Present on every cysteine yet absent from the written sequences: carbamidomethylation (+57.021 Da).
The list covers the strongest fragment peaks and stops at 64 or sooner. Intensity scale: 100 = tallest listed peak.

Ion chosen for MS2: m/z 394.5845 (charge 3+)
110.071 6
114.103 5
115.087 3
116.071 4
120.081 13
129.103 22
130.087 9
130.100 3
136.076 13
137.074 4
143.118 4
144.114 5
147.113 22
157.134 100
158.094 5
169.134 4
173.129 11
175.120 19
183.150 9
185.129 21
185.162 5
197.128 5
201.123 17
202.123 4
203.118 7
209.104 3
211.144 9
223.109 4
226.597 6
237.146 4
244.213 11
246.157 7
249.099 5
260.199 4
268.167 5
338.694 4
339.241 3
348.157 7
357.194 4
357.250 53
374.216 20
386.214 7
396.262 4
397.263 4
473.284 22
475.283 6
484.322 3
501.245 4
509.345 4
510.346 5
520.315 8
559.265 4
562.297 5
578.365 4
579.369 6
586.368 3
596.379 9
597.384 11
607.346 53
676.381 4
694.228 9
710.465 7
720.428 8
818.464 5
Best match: KPVALSIVQAR - 0.99
Chemical formula: C53H96N16O14 | Intensity explained: 15% | Bonds covered: 7 of 10 | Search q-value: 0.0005 | Precursor neutral mass: 1180.732 Da | Peptide ends: one end was not made by the enzyme | Order not shown by the fragments: K1-A4
Peak assignments:
110.071 6 ?
114.103 5 ?
115.087 3 ?
116.071 4 ?
120.081 13 ?
129.103 22 ?
130.087 9 ?
130.100 3 ?
136.076 13 ?
137.074 4 ?
143.118 4 ?
144.114 5 ?
147.113 22 ?
157.134 100 ?
158.094 5 y1-NH3
169.134 4 ?
173.129 11 ?
175.120 19 y1
183.150 9 ?
185.129 21 ?
185.162 5 ?
197.128 5 ?
201.123 17 ?
202.123 4 ?
203.118 7 ?
209.104 3 ?
211.144 9 ?
223.109 4 ?
226.597 6 ?
237.146 4 y4(2+)
244.213 11 ?
246.157 7 y2
249.099 5 ?
260.199 4 ?
268.167 5 ?
338.694 4 ?
339.241 3 ?
348.157 7 ?
357.194 4 ?
357.250 53 ?
374.216 20 y3
386.214 7 ?
396.262 4 b4
397.263 4 ?
473.284 22 y4
475.283 6 ?
484.322 3 ?
501.245 4 ?
509.345 4 b5
510.346 5 ?
520.315 8 ?
559.265 4 ?
562.297 5 ?
578.365 4 b6-H2O
579.369 6 ?
586.368 3 y5
596.379 9 b6
597.384 11 ?
607.346 53 ?
676.381 4 ?
694.228 9 ?
710.465 7 ?
720.428 8 ?
818.464 5 ?

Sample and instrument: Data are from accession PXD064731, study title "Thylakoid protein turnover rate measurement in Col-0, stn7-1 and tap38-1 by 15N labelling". The sample derives from Arabidopsis thaliana. Conditions of this sample: strain: Col-0; genotype: wild type; treatment: 15N metabolic labelling. Protein digestion was performed with trypsin. How were the spectra acquired? On Orbitrap Exploris 240, using HCD.